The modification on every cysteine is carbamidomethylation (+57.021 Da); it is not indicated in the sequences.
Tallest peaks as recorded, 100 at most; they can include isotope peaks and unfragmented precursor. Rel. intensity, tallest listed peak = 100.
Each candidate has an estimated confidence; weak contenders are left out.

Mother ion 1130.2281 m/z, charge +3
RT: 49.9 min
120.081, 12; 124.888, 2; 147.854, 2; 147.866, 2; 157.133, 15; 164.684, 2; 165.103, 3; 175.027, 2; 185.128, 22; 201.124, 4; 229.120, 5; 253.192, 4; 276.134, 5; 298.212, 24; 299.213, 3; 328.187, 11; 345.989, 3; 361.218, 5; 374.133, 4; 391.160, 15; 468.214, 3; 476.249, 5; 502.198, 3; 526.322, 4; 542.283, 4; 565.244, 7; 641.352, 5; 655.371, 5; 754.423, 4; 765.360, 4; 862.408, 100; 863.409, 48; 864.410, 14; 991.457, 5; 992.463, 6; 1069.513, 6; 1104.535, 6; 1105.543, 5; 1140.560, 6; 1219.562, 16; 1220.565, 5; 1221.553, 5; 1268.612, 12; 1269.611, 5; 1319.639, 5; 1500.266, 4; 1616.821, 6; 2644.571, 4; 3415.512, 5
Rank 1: NVYYNESSSQKYVPRAALVDLEPGTMDSVR
Assignment confidence: 60%
Could also be: something else (40%)
Fragment annotation:
y3: 361.22
y4: 476.25
y7: 765.36
y8: 862.41
y9: 991.46
y10: 1104.54
y11: 1219.56
LVD internal: 328.19
PGTMD internal: 502.20
y8 isotope: 863.41
y8 2nd isotope: 864.41
y9 isotope: 992.46
y10 isotope: 1105.54
y11 isotope: 1220.57

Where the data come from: Organism of origin: Homo sapiens. Fragmentation was done with HCD.